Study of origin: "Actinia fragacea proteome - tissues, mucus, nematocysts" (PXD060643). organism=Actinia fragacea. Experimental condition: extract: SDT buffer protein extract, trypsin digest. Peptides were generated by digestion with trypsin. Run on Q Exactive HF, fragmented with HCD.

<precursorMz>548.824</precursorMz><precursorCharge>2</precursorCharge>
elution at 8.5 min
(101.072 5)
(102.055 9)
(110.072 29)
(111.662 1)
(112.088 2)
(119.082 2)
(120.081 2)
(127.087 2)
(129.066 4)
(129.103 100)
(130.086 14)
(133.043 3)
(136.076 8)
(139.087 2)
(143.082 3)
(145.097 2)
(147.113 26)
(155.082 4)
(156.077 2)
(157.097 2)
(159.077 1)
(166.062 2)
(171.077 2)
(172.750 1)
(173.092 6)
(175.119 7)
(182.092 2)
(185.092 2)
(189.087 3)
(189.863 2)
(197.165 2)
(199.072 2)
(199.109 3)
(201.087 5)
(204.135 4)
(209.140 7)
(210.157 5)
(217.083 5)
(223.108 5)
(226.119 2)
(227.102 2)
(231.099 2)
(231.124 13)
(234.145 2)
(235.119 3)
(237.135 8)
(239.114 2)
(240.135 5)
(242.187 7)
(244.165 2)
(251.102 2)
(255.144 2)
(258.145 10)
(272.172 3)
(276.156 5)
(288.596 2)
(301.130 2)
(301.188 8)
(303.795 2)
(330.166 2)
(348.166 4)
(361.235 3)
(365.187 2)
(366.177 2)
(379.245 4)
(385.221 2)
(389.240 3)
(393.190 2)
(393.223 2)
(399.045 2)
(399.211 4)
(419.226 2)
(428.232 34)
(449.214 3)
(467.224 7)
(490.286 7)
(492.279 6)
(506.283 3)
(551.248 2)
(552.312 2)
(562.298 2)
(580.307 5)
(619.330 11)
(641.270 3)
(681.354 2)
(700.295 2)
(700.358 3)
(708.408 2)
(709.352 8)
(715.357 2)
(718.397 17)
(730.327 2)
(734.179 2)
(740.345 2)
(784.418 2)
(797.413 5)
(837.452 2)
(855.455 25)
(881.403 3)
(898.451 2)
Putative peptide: LKHVETLEK (confident, 99%)
Modified residues: none
Theoretical neutral mass: 1095.6288 Da
Cleavages seen: 8 of 8
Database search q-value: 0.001
Precursor neutral mass: 1095.633 Da
Fragment annotation: 147.113 -> y1 +K; 276.156 -> y2 +E; 389.240 -> y3 +L; 490.286 -> y4 +T; 619.330 -> y5 +E; 718.397 -> y6 +V; 855.455 -> y7 +H; 428.232 -> y7^2+; 492.279 -> y8^2+ +K; 242.187 -> b2 +LK; 379.245 -> b3 +H; 708.408 -> b6 +VET; 129.103 -> y1-H2O; 130.086 -> y1-NH3; 258.145 -> y2-H2O; 237.135 -> y4-NH3^2+; 837.452 -> y7-H2O; 419.226 -> y7-H2O^2+; 361.235 -> b3-H2O; 330.166 -> int(VET); 348.166 -> int(HVE-H2O); 366.177 -> int(HVE); 467.224 -> int(HVET); 102.055 -> immonium E; 110.072 -> immonium H